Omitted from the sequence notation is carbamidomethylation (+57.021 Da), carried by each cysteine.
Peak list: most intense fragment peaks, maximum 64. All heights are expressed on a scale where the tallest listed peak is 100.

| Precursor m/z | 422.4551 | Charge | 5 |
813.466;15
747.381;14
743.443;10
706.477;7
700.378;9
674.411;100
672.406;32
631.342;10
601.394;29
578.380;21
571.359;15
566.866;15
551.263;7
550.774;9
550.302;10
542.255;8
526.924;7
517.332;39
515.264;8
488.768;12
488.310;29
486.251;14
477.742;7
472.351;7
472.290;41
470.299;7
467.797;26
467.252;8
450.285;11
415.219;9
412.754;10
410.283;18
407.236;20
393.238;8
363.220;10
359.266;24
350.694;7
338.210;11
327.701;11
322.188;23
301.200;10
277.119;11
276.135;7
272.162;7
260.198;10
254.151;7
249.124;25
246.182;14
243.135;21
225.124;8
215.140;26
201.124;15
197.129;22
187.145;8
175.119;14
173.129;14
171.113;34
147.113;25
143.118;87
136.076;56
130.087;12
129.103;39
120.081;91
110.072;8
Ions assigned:
ion	m/z
H immonium	110.07
F immonium	120.08
y1-H2O	129.10
y1-NH3	130.09
Y immonium	136.08
y1	147.11
int(ISA-H2O)	254.15
int(ISA)	272.16
b6^2+	350.69
b7^2+	407.24
y6^2+	410.28
y3	450.29
y7^2+	467.80
y11^3+	470.30
b8^2+	488.77
y8^2+	517.33
y9^2+	566.87
y4	578.38
b6	700.38
y5	706.48
b7	813.47
Leading candidate: KYHISALYVVDLKKFRK, high, 99%
Modifications: none
Chemical formula: C101H162N26O23
Share of listed intensity explained: 36%
Backbone bonds with an ion: 10 of 16
From protein: UDP-glucose:glycoprotein glucosyltransferase 1 (UGGT1, Q9NYU2)
Residues: 1411-1427
Taxon: Homo sapiens
Observed mass: 2107.239 Da
Residues whose order the peaks leave open: K1-A6, F15-R16

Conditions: Organism(s): Homo sapiens. The proteins underwent trypsin digestion. Which fragmentation method? HCD.